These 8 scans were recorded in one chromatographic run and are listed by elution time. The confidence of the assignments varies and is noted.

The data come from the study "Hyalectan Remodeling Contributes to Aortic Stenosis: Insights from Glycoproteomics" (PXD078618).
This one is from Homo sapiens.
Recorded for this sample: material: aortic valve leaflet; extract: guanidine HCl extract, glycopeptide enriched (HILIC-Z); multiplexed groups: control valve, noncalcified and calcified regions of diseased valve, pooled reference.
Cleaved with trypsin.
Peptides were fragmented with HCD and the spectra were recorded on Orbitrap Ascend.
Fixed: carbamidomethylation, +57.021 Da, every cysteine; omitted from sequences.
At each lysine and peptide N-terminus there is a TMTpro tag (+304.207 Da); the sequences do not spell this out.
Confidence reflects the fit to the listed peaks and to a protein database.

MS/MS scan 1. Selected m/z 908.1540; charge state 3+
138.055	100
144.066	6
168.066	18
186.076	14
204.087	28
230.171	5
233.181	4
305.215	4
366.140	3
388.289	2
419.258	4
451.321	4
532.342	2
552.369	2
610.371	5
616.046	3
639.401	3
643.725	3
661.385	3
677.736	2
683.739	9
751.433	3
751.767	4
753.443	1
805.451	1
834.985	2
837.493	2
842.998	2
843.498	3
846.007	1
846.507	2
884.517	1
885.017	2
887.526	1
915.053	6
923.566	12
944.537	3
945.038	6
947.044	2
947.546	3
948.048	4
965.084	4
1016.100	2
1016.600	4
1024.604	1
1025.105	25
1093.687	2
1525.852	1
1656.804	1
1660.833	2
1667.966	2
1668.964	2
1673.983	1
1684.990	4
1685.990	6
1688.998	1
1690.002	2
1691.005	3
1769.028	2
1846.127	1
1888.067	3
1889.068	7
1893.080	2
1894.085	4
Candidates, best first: {"NLEKNSTK with an N-glycan of about 876 Da, composition not settled": 0.90}
Fragment ions: {"HexNAc fragment": 138.055, "HexNAc": 204.087, "Y1 2+": 1025.105, "HexNAc-2H2O": 168.066, "HexNAc-H2O": 186.076, "Y0 2+": 923.566, "Y1 3+": 683.739, "HexNAc fragment": 144.066, "Y2 3+ isotope": 751.767, "b1": 419.258, "y1": 451.321, "whole tag": 305.215, "b3": 661.385, "y3": 639.401, "HexHexNAc": 366.140, "Y0 3+": 616.046, "Y2 3+": 751.433, "b4": 1093.687, "y2": 552.369, "b2": 532.342, "y4": 753.443, "Y3 3+": 805.451, "Y0": 1846.127}

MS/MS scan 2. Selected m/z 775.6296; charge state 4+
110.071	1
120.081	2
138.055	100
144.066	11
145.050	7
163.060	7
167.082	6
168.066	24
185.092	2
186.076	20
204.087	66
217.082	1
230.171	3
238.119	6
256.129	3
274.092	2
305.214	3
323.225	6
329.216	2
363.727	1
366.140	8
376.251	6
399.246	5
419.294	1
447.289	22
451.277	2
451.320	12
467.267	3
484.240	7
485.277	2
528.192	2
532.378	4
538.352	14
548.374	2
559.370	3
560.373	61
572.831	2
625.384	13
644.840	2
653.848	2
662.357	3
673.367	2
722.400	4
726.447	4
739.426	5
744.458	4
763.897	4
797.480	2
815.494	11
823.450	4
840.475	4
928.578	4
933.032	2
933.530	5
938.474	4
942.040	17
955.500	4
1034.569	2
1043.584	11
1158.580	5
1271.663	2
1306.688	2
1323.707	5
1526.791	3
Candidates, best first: {"AAIPSALDTN[Glycan:HexNAc2Hex5]SSK": 0.90}
Fragment ions: {"HexNAc fragment": 138.055, "HexNAc": 204.087, "b3": 560.373, "HexNAc-2H2O": 168.066, "b2": 447.289, "HexNAc-H2O": 186.076, "Y0 2+": 942.040, "y2": 538.352, "y3": 625.384, "y1": 451.320, "b6": 815.494, "HexNAc fragment": 144.066, "Y1 2+": 1043.584, "HexHexNAc": 366.140, "int(PSALD)": 484.240, "int(PSA-H2O)": 238.119, "b1": 376.251, "int(PS-H2O)": 167.082, "y10": 1323.707, "y4": 739.426, "y6": 955.500, "a3": 532.378, "y5": 840.475, "y4-NH3": 722.400, "b5": 744.458, "y6-NH3": 938.474, "y5-NH3": 823.450, "b5-H2O": 726.447, "b7": 928.578, "whole tag": 305.214, "int(PSA)": 256.129, "y10 2+": 662.357, "int(PS)": 185.092, "Hex2HexNAc": 528.192, "b6-H2O": 797.480, "y10-NH3": 1306.688, "y10-NH3 2+": 653.848, "a2": 419.294, "int(DT)": 217.082}

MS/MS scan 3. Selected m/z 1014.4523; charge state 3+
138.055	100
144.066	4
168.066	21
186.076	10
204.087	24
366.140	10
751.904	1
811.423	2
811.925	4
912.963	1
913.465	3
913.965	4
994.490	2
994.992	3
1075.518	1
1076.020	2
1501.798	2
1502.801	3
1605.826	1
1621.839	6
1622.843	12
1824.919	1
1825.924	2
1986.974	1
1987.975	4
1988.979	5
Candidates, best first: unidentified

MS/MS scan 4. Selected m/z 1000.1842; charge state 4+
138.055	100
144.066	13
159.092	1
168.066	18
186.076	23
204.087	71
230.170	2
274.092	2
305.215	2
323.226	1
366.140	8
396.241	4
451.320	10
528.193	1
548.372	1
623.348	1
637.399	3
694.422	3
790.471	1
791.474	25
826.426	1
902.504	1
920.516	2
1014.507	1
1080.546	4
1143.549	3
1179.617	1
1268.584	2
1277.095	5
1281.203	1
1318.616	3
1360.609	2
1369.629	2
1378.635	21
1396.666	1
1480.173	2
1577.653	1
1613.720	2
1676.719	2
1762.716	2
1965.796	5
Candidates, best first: {"GNFSTEGCGCVCEPGWK, glycosylated (about 1445 Da of glycan, composition uncertain)": 0.90}
Fragment ions: {"HexNAc fragment": 138.055, "HexNAc": 204.087, "y4": 791.474, "HexNAc-H2O": 186.076, "HexNAc-2H2O": 168.066, "HexNAc fragment": 144.066, "y1": 451.320, "HexHexNAc": 366.140, "Y0 2+": 1277.095, "y4 2+": 396.241, "y6": 1080.546, "y3": 694.422, "y2": 637.399, "b13": 1762.716, "y5": 920.516, "y11": 1613.720, "Y2 2+": 1480.173, "whole tag": 305.215, "y7": 1179.617, "imm. W": 159.092, "Hex2HexNAc": 528.193, "y5-H2O": 902.504, "b3": 623.348, "y9": 1396.666}

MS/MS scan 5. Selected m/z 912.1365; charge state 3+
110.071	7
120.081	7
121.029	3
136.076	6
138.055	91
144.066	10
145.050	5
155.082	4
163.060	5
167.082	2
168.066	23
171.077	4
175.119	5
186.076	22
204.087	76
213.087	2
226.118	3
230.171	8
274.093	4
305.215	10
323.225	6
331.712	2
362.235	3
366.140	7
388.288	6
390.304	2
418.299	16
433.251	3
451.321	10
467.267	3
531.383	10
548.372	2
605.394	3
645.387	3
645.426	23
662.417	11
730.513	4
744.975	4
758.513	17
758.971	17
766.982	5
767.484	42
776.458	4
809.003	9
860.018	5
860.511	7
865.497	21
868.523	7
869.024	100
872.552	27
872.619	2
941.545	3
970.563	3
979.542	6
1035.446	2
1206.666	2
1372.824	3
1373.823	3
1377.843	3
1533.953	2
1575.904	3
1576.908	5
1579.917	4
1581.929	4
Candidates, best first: {"LLNINPN[Glycan:HexNAc2Hex4Fuc1]K": 0.90}
Fragment ions: {"Y1 2+": 869.024, "HexNAc fragment": 138.055, "HexNAc": 204.087, "Y0 2+": 767.484, "b5": 872.552, "HexNAc-2H2O": 168.066, "b3": 645.426, "HexNAc-H2O": 186.076, "b4": 758.513, "b1": 418.299, "y3": 662.417, "b2": 531.383, "whole tag": 305.215, "y1": 451.321, "HexNAc fragment": 144.066, "HexHexNAc": 366.140, "y4": 776.458, "a4": 730.513, "Y2 2+": 970.563, "y3-NH3": 645.387, "y3 2+": 331.712, "Y0": 1533.953, "a1": 390.304}

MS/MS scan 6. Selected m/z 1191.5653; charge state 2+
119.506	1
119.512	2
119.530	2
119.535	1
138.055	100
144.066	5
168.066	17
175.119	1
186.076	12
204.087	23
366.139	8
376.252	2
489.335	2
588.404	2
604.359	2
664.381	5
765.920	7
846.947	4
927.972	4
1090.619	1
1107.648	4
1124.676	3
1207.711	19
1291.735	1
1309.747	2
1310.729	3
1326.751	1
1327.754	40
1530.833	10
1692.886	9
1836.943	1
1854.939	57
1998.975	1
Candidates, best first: {"ALVN[Glycan:HexNAc3Hex4]FTR": 0.90}
Fragment ions: {"HexNAc fragment": 138.055, "Y4": 1854.939, "Y1": 1327.754, "HexNAc": 204.087, "HexNAc-2H2O": 168.066, "HexNAc-H2O": 186.076, "Y2": 1530.833, "Y3": 1692.886, "HexHexNAc": 366.139, "Y2 2+": 765.920, "Y1 2+": 664.381, "HexNAc fragment": 144.066, "Y4 2+": 927.972, "Y3 2+": 846.947, "Y0": 1124.676, "b2": 489.335, "b3": 588.404, "b1": 376.252, "y1": 175.119}

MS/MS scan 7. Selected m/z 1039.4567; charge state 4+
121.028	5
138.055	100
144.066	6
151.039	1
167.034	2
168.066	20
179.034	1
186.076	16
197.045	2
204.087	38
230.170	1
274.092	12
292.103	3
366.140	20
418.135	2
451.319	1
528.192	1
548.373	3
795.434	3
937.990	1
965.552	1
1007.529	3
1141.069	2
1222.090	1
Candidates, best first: {"LGN[Glycan:HexNAc5Hex6NeuAc1]WSAM[Oxidation]PSCK isolated at M+1": 0.90}
Fragment ions: {"HexNAc fragment": 138.055, "HexNAc": 204.087, "HexHexNAc": 366.140, "HexNAc-2H2O": 168.066, "HexNAc-H2O": 186.076, "NeuAc-H2O": 274.092, "HexNAc fragment": 144.066, "NeuAc": 292.103, "y4": 795.434, "Y2 2+": 1141.069, "Y3 2+": 1222.090, "y1": 451.319, "Y0 2+": 937.990, "Hex2HexNAc": 528.192}

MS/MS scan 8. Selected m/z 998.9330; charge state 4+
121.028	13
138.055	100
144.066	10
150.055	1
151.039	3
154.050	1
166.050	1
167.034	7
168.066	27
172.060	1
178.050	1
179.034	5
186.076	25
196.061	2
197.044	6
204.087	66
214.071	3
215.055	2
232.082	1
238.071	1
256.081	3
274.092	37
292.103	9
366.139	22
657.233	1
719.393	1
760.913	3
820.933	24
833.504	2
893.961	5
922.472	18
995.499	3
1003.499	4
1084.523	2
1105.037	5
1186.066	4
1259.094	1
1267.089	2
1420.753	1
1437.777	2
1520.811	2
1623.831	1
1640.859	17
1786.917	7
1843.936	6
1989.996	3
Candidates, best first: unidentified